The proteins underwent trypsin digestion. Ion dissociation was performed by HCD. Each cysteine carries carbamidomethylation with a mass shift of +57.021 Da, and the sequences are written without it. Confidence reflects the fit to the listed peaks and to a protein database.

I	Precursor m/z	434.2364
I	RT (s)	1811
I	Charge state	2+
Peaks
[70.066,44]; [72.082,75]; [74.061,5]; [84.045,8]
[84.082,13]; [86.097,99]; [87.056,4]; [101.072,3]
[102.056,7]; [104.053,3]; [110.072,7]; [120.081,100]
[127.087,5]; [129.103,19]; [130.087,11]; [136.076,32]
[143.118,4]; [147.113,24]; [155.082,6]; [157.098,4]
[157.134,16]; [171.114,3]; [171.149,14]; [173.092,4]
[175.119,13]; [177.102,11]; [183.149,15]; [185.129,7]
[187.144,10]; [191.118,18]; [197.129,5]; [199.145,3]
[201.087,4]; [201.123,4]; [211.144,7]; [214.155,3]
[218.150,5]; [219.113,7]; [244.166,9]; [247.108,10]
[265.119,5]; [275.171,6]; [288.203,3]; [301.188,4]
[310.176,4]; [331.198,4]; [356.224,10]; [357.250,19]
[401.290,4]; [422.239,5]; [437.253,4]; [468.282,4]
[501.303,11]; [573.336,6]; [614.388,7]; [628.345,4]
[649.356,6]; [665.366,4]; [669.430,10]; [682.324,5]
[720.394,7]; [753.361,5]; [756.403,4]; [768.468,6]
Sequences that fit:
1. FAYEPIK (95%)
Share of listed intensity explained: 56%; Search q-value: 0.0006; Measured neutral mass: 866.458 Da
What each peak is: immonium P at 70.066; immonium E-H2O at 84.045; immonium K-NH3 at 84.082; immonium L/I at 86.097; immonium E at 102.056; immonium F at 120.081; y(1)-H2O at 129.103; y(1)-NH3 at 130.087; immonium Y at 136.076; y(1) at 147.113; internal PI-CO at 183.149; a(2) at 191.118; internal PI at 211.144; b(2) at 219.113; y(3) at 357.250; y(4)-H2O at 468.282; y(5) at 649.356; y(6) at 720.394